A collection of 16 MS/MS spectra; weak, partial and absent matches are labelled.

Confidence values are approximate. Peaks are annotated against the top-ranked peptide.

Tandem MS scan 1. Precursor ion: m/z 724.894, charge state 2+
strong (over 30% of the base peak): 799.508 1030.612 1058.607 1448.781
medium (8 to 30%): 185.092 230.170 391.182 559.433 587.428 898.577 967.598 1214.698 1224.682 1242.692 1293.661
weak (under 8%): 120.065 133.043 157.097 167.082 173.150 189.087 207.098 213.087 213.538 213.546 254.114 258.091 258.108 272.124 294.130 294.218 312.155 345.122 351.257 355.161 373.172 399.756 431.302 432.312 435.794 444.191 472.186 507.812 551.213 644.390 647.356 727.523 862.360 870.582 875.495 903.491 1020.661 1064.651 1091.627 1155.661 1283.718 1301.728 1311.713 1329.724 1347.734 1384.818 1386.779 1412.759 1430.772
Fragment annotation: 120.065 = y1, 207.098 = y2, 294.130 = y3, 391.182 = y4, 551.213 = y5, 862.360 = y8, 587.428 = b1, 799.508 = b3, 898.577 = b4, 1058.607 = b5, 1155.661 = b6, 1242.692 = b7, 1329.724 = b8, 189.087 = y2-H2O, 373.172 = y4-H2O, 1224.682 = b7-H2O, 1311.713 = b8-H2O, 559.433 = a1, 870.582 = a4, 1030.612 = a5, 1214.698 = a7, 1301.728 = a8, 1448.781 = precursor, 157.097 = internal PS-CO, 167.082 = internal PS-H2O, 185.092 = internal PS, 213.087 = internal PD, 254.114 = internal PSS-H2O, 258.091 = internal C[Carbamidomethyl]P, 272.124 = internal PSS, 312.155 = internal PDV, 345.122 = internal C[Carbamidomethyl]PS, 444.191 = internal VC[Carbamidomethyl]PS, 472.186 = internal PDVC[Carbamidomethyl], 133.043 = C(cam) immonium, 230.170 = intact tag
Suggested sequence: [TMT6plex]-K[TMT6plex]PDVC[Carbamidomethyl]PSST
Assignment confidence: 0.99
Modifications: a TMT 6/10/11-plex tag on the N-terminus, a TMT 6/10/11-plex tag on K1 and carbamidomethylation on C5; Molecular formula: C56[13C]8H107N13[15N]2O20S; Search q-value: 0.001; Protein match: Gamma-interferon-inducible lysosomal thiol reductase (IFI30, P13284); Location: 233-241; Cleavage: one end was not made by the enzyme; Residues whose order the peaks leave open: P2-D3

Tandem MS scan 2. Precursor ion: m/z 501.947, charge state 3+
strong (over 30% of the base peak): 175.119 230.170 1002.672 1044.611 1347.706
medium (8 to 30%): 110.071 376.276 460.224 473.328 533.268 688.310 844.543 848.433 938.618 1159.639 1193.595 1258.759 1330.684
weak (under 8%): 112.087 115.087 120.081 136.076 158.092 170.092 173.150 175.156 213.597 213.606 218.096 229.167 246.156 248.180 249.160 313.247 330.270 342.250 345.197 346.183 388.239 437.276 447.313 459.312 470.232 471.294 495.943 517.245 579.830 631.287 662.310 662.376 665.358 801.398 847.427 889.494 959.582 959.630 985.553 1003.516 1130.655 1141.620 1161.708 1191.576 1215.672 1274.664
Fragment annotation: 175.119 = y1, 346.183 = y3, 437.276 = y6(2+), 1044.611 = y8, 1159.639 = y9, 345.197 = b1, 460.224 = b2, 517.245 = b3, 631.287 = b4, 688.310 = b5, 801.398 = b6, 579.830 = b7(2+), 1215.672 = b8, 665.358 = b9(2+), 158.092 = y1-NH3, 1141.620 = b7-NH3, 495.943 = precursor-H2O(3+), 112.087 = R-NH3 immonium, 230.170 = intact tag
Suggested sequence: [TMT6plex]-DDGNGLK[TMT6plex]GNR
Assignment confidence: 0.99
Modifications: a TMT 6/10/11-plex tag on the N-terminus and a TMT 6/10/11-plex tag on K7; Molecular formula: C56[13C]8H108N18[15N]2O21; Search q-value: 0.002; Protein match: Signal peptidase complex subunit 3 (SPCS3, P61009); Location: 131-140; Cleavage: one end was not made by the enzyme; Residues whose order the peaks leave open: none

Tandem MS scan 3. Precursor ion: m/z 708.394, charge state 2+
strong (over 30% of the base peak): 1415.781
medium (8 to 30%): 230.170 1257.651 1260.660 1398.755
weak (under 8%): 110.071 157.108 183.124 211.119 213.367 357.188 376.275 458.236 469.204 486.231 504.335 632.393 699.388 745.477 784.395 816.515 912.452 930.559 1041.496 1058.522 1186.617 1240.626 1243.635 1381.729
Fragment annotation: 376.275 = y1, 504.335 = y2, 632.393 = y3, 745.477 = y4, 816.515 = y5, 930.559 = y6, 357.188 = b3, 486.231 = b4, 784.395 = b7, 912.452 = b8, 211.119 = b2-NH3, 469.204 = b4-NH3, 458.236 = a4, 699.388 = precursor-H2O(2+), 1415.781 = precursor, 230.170 = intact tag
Suggested sequence: RAEENALQQK[TMT6plex]
Assignment confidence: 0.90
Modifications: a TMT 6/10/11-plex tag on K10; Molecular formula: C56[13C]4H103N18[15N]O20; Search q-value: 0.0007; Protein match: Desmoplakin (DSP, P15924); Location: 1269-1278; Residues whose order the peaks leave open: R1-E3

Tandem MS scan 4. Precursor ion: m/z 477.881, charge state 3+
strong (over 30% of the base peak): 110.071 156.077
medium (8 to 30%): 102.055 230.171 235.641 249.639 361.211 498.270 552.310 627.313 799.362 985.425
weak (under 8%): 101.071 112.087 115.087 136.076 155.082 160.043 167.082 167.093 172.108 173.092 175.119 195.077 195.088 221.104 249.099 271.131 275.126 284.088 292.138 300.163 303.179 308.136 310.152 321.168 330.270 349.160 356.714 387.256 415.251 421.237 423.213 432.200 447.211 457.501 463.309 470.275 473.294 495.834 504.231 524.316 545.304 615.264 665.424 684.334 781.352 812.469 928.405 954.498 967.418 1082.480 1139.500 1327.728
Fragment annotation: 156.077 = y1, 447.211 = y4, 504.231 = y5, 361.211 = b1, 498.270 = b2, 249.639 = b2(2+), 627.313 = b3, 684.334 = b4, 799.362 = b5, 928.405 = b6, 985.425 = b7, 1082.480 = b8, 1139.500 = b9, 275.126 = y2-H2O, 615.264 = y6-H2O, 308.136 = y6-H2O(2+), 781.352 = b5-H2O, 967.418 = b7-H2O, 470.275 = a2, 155.082 = internal GP, 167.093 = internal GH-CO, 195.088 = internal GH, 349.160 = internal GPGH, 102.055 = E immonium, 110.071 = H immonium, 230.171 = intact tag
Suggested sequence: [TMT6plex]-MHEGDEGPGHH
Assignment confidence: 0.99
Modifications: a TMT 6/10/11-plex tag on the N-terminus; Molecular formula: C56[13C]4H87N18[15N]O20S; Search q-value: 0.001; Protein match: Protein S100-A9 (S100A9, P06702); Location: 94-104; Cleavage: one end was not made by the enzyme; Residues whose order the peaks leave open: none

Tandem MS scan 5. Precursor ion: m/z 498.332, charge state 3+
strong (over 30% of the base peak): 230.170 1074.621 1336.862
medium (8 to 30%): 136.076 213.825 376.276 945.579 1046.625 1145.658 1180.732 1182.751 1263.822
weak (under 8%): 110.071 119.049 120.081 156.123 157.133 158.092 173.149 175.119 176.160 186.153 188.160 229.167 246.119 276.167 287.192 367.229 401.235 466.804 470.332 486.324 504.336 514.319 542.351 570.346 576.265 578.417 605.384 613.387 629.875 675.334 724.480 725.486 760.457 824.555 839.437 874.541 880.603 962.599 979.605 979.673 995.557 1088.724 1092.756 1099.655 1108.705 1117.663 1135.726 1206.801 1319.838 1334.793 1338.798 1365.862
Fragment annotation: 376.276 = y1, 880.603 = y3, 979.673 = y4, 1092.756 = y5, 1206.801 = y6, 287.192 = b1, 401.235 = b2, 514.319 = b3, 613.387 = b4, 760.457 = b5, 486.324 = a3, 120.081 = F immonium, 230.170 = intact tag
Suggested sequence: [TMT6plex]-GNIVFK[TMT6plex]K[TMT6plex]
Assignment confidence: 0.90
Modifications: a TMT 6/10/11-plex tag on the N-terminus, a TMT 6/10/11-plex tag on K6 and a TMT 6/10/11-plex tag on K7; Molecular formula: C62[13C]12H124N13[15N]3O15; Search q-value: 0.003; Cleavage: one end was not made by the enzyme; Residues whose order the peaks leave open: none

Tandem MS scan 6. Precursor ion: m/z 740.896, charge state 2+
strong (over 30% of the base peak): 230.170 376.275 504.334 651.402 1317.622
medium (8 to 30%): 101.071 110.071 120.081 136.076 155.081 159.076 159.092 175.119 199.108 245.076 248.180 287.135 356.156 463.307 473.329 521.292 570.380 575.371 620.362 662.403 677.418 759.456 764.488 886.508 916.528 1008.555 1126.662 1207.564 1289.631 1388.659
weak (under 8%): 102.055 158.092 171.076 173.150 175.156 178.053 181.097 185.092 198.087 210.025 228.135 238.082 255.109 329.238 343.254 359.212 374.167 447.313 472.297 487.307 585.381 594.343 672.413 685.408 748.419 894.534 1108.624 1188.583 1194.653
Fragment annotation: 376.275 = y1, 504.334 = y2, 651.402 = y3, 764.488 = y4, 1008.555 = y6, 1194.653 = y8, 159.076 = b2, 287.135 = b3, 374.167 = b4, 487.307 = y2-NH3, 356.156 = b4-H2O, 101.071 = Q immonium, 102.055 = E immonium, 120.081 = F immonium, 230.170 = intact tag
Suggested sequence: TGQSVDELFQK[TMT6plex]
Assignment confidence: 0.99
Modifications: a TMT 6/10/11-plex tag on K11; Molecular formula: C62[13C]4H106N15[15N]O22; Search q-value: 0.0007; Protein match: Ras-related protein Rab-24 (RAB24, Q969Q5); Location: 157-167; Residues whose order the peaks leave open: T1-G2, D6-E7

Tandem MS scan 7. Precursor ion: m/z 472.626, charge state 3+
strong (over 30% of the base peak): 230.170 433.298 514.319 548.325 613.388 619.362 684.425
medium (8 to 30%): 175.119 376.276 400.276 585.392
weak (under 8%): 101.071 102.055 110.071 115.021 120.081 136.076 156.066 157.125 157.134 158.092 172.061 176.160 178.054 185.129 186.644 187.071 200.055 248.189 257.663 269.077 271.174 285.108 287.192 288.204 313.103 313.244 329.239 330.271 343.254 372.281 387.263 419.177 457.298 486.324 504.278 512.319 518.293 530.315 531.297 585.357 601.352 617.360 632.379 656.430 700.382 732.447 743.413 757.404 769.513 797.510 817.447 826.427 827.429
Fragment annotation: 376.276 = y1, 433.298 = y2, 548.325 = y3, 619.362 = y4, 732.447 = y5, 287.192 = b1, 400.276 = b2, 514.319 = b3, 613.388 = b4, 684.425 = b5, 797.510 = b6, 530.315 = y3-H2O, 531.297 = y3-NH3, 601.352 = y4-H2O, 372.281 = a2, 486.324 = a3, 585.392 = a4, 656.430 = a5, 769.513 = a6, 157.134 = internal AL-CO, 185.129 = internal AL, 187.071 = internal AN[Deamidated], 230.170 = intact tag
Suggested sequence: [TMT6plex]-GINVALAN[Deamidated]GK[TMT6plex]
Assignment confidence: 0.99
Modifications: a TMT 6/10/11-plex tag on the N-terminus, deamidation on N8 and a TMT 6/10/11-plex tag on K10; Molecular formula: C57[13C]8H112N14[15N]2O18; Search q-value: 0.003; Protein match: Protein FAM3C (FAM3C, Q92520); Location: 103-112; Residues whose order the peaks leave open: none

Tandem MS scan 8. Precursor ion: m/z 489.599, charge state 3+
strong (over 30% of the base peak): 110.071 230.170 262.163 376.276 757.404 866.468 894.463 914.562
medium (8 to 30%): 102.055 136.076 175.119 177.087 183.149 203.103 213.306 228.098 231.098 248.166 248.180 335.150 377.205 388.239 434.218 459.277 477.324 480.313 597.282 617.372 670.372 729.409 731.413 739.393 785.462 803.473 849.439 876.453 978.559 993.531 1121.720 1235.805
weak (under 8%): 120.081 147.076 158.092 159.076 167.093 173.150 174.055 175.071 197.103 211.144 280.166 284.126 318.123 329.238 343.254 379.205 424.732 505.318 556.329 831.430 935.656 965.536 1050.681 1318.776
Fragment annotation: 177.087 = y2, 377.205 = y4, 388.239 = b2, 459.277 = b3, 556.329 = b4, 670.372 = b5, 757.404 = b6, 894.463 = b7, 993.531 = b8, 159.076 = y2-H2O, 739.393 = b6-H2O, 876.453 = b7-H2O, 729.409 = a6, 866.468 = a7, 965.536 = a8, 110.071 = H immonium, 230.170 = intact tag
Suggested sequence: [TMT6plex]-ASAPNSHVPLSSA
Assignment confidence: 0.99
Modifications: a TMT 6/10/11-plex tag on the N-terminus; Molecular formula: C60[13C]4H104N17[15N]O21; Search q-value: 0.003; Protein match: Eosinophil peroxidase (EPX, P11678); Location: 490-502; Cleavage: one end was not made by the enzyme; Residues whose order the peaks leave open: A1-S2, L10-S11, S12-A13

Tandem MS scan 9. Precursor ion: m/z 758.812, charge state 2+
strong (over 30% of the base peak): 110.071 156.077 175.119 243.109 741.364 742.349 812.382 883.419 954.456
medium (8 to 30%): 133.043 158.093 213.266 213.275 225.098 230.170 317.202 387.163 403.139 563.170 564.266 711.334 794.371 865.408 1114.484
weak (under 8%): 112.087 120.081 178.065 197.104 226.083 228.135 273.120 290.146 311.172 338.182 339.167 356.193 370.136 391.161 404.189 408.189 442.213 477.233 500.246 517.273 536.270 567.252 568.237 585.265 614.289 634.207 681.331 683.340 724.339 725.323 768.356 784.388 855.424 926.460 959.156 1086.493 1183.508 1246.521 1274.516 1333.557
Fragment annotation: 156.077 = y1, 243.109 = y2, 403.139 = y3, 563.170 = y4, 634.207 = y5, 317.202 = b1, 477.233 = b2, 564.266 = b3, 711.334 = b4, 812.382 = b5, 883.419 = b6, 954.456 = b7, 1114.484 = b8, 1274.516 = b9, 225.098 = y2-H2O, 794.371 = b5-H2O, 865.408 = b6-H2O, 536.270 = a3, 683.340 = a4, 784.388 = a5, 855.424 = a6, 926.460 = a7, 1086.493 = a8, 1246.521 = a9, 110.071 = H immonium, 120.081 = F immonium, 133.043 = C(cam) immonium, 230.170 = intact tag
Suggested sequence: [TMT6plex]-SC[Carbamidomethyl]SFTAAC[Carbamidomethyl]C[Carbamidomethyl]SH
Assignment confidence: 0.99
Modifications: a TMT 6/10/11-plex tag on the N-terminus, carbamidomethylation on C2, carbamidomethylation on C8 and carbamidomethylation on C9; Molecular formula: C57[13C]4H94N17[15N]O21S3; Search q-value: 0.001; Protein match: Ribonuclease inhibitor (RNH1, P13489); Location: 322-332; Cleavage: one end was not made by the enzyme; Residues whose order the peaks leave open: none

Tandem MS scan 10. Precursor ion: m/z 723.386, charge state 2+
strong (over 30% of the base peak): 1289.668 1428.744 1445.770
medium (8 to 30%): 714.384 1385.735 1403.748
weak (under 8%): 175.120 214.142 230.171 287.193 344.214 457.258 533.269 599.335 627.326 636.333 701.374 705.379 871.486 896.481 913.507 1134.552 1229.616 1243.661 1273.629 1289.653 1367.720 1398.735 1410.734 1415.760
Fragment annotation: 175.120 = y1, 533.269 = y5, 287.193 = b1, 344.214 = b2, 599.335 = b5, 913.507 = b8, 457.258 = b8(2+), 636.333 = b12(2+), 896.481 = b8-NH3, 627.326 = b12-H2O(2+), 714.384 = precursor-H2O(2+), 1445.770 = precursor, 230.171 = intact tag
Suggested sequence: [TMT6plex]-GGPGTASRPSSSR
Assignment confidence: 0.85
Modifications: a TMT 6/10/11-plex tag on the N-terminus; Molecular formula: C55[13C]4H101N20[15N]O21; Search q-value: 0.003; Protein match: Vimentin (VIM, P08670); Location: 16-28; Cleavage: one end was not made by the enzyme; Residues whose order the peaks leave open: P3-T5, A6-R8, P9-S12

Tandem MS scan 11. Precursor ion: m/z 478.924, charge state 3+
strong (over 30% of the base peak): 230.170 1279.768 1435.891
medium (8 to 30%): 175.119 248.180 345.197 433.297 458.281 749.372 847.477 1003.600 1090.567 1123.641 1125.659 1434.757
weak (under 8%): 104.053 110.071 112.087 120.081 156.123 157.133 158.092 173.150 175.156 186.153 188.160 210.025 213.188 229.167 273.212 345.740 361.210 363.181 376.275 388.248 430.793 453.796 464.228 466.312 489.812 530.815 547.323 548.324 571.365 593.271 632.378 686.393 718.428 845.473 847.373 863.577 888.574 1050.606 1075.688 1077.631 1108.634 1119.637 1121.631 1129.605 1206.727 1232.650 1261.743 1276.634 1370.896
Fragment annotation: 175.119 = y1, 363.181 = y3, 464.228 = y4, 593.271 = y5, 749.372 = y6, 1090.567 = y9, 345.197 = b1, 458.281 = b2, 571.365 = b3, 686.393 = b4, 1129.605 = b8, 158.092 = y1-NH3, 847.373 = y7-NH3, 1434.757 = precursor, 104.053 = M immonium, 112.087 = R-NH3 immonium, 230.170 = intact tag
Suggested sequence: [TMT6plex]-N[Deamidated]LIDRETGMR
Assignment confidence: 0.90
Modifications: a TMT 6/10/11-plex tag on the N-terminus and deamidation on N1; Molecular formula: C56[13C]4H104N17[15N]O20S; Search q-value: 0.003; Protein match: Desmoplakin (DSP, P15924); Location: 2114-2123; Residues whose order the peaks leave open: none

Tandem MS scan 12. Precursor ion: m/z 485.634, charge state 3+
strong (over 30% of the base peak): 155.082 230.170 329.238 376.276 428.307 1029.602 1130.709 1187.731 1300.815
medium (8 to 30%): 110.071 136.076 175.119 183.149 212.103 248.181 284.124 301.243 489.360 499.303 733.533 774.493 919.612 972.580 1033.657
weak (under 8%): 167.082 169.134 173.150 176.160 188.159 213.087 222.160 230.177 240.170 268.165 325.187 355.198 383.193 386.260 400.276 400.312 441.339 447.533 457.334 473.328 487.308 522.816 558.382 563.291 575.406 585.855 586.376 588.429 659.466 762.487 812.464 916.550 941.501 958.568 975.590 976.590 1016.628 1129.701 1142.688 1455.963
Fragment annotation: 376.276 = y1, 733.533 = y2, 919.612 = y3, 1033.657 = y4, 1130.709 = y5, 1187.731 = y6, 1300.815 = y7, 155.082 = b2, 268.165 = b3, 325.187 = b4, 1016.628 = y4-NH3, 585.855 = y6-NH3(2+), 240.170 = a3, 212.103 = internal PN, 230.170 = intact tag
Suggested sequence: GPLGPNWK[TMT6plex]K[TMT6plex]
Assignment confidence: 0.99
Modifications: a TMT 6/10/11-plex tag on K8 and a TMT 6/10/11-plex tag on K9; Molecular formula: C63[13C]8H113N15[15N]2O15; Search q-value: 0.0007; Protein match: Phosphatidylinositol transfer protein beta isoform (PITPNB, P48739); Location: 171-179; Residues whose order the peaks leave open: G1-P2

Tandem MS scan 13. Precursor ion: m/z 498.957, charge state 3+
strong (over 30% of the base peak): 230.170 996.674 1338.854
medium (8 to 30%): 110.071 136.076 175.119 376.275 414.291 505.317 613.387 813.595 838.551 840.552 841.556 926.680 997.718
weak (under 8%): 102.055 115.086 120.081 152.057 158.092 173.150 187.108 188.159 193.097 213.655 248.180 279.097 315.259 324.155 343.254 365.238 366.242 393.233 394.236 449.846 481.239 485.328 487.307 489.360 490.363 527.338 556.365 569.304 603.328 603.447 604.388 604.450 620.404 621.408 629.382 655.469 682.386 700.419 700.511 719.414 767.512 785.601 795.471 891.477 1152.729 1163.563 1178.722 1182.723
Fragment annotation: 376.275 = y1, 505.317 = y2, 604.388 = y3, 719.414 = y4, 343.254 = b1, 414.291 = b2, 485.328 = b3, 556.365 = b4, 613.387 = b5, 891.477 = b7, 487.307 = y2-H2O, 315.259 = a1, 102.055 = E immonium, 136.076 = Y immonium, 230.170 = intact tag
Suggested sequence: [TMT6plex]-LAAAGYDVEK[TMT6plex]
Assignment confidence: 0.99
Modifications: a TMT 6/10/11-plex tag on the N-terminus and a TMT 6/10/11-plex tag on K10; Molecular formula: C62[13C]8H113N13[15N]2O20; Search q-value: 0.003; Cleavage: one end was not made by the enzyme; Residues whose order the peaks leave open: none

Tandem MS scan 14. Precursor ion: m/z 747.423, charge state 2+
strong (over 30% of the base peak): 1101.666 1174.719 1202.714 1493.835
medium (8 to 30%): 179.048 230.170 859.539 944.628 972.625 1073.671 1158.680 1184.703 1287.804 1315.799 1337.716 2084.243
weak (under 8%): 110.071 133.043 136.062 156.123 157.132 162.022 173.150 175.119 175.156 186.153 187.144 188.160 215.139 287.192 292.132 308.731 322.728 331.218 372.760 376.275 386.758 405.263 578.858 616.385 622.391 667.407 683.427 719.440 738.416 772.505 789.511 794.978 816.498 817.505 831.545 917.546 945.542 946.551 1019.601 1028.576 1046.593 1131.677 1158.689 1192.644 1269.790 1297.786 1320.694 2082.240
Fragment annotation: 179.048 = y1, 292.132 = y2, 287.192 = b1, 772.505 = b3, 859.539 = b4, 972.625 = b5, 1101.666 = b6, 1202.714 = b7, 1315.799 = b8, 1184.703 = b7-H2O, 1297.786 = b8-H2O, 831.545 = a4, 944.628 = a5, 1073.671 = a6, 1174.719 = a7, 1287.804 = a8, 738.416 = precursor-H2O(2+), 1493.835 = precursor, 187.144 = internal TI-CO, 215.139 = internal TI, 133.043 = C(cam) immonium, 230.170 = intact tag
Suggested sequence: [TMT6plex]-GK[TMT6plex]QSLETIC[Carbamidomethyl]
Assignment confidence: 0.99
Modifications: a TMT 6/10/11-plex tag on the N-terminus, a TMT 6/10/11-plex tag on K2 and carbamidomethylation on C9; Molecular formula: C58[13C]8H114N14[15N]2O20S; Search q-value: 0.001; Cleavage: one end was not made by the enzyme; Residues whose order the peaks leave open: K2-Q3

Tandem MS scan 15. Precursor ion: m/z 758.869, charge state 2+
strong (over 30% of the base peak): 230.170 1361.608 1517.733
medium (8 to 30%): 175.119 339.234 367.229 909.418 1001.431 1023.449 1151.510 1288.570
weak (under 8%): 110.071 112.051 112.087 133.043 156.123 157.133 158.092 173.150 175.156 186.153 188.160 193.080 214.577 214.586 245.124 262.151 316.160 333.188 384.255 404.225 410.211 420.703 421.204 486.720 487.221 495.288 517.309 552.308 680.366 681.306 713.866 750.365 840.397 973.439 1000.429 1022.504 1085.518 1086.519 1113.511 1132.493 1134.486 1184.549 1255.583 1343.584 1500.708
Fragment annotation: 175.119 = y1, 262.151 = y2, 333.188 = y3, 404.225 = y4, 517.309 = y5, 367.229 = b1, 495.288 = b2, 552.308 = b3, 680.366 = b4, 840.397 = b5, 420.703 = b5(2+), 1000.429 = b6, 1113.511 = b7, 1184.549 = b8, 1255.583 = b9, 158.092 = y1-NH3, 245.124 = y2-NH3, 316.160 = y3-NH3, 1132.493 = y10-H2O, 339.234 = a1, 1085.518 = a7, 110.071 = H immonium, 112.087 = R-NH3 immonium, 133.043 = C(cam) immonium, 230.170 = intact tag
Suggested sequence: [TMT6plex]-HQGQC[Carbamidomethyl]C[Carbamidomethyl]IAASR
Assignment confidence: 0.99
Modifications: a TMT 6/10/11-plex tag on the N-terminus, carbamidomethylation on C5 and carbamidomethylation on C6; Molecular formula: C57[13C]4H102N21[15N]O19S2; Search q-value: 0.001; Protein match: Aldehyde dehydrogenase 1A1 (ALDH1A1, P00352); Location: 298-308; Cleavage: one end was not made by the enzyme; Residues whose order the peaks leave open: none

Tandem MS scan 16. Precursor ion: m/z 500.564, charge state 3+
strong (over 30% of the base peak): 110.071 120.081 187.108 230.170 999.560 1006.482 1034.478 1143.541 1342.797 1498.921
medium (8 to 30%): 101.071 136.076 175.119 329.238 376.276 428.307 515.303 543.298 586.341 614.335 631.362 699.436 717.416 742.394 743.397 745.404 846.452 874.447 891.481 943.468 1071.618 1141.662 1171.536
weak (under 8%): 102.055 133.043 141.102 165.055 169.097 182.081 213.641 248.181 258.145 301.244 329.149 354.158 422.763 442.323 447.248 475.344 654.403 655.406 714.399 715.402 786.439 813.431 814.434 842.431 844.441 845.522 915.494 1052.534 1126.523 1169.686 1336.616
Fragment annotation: 182.081 = y1, 329.149 = y2, 745.404 = b4, 874.447 = b5, 1034.478 = b6, 1171.536 = b7, 846.452 = a5, 1006.482 = a6, 1143.541 = a7, 102.055 = E immonium, 110.071 = H immonium, 120.081 = F immonium, 133.043 = C(cam) immonium, 136.076 = Y immonium, 230.170 = intact tag
Suggested sequence: [TMT6plex]-TREEEC[Carbamidomethyl]HFY
Assignment confidence: 0.65

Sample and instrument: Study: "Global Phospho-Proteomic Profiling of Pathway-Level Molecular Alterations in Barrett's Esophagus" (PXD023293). Source organism: Homo sapiens. Cleavage enzyme: trypsin. Recorded on Q Exactive HF-X. The software merged each recognised isotope cluster into one peak at charge 1.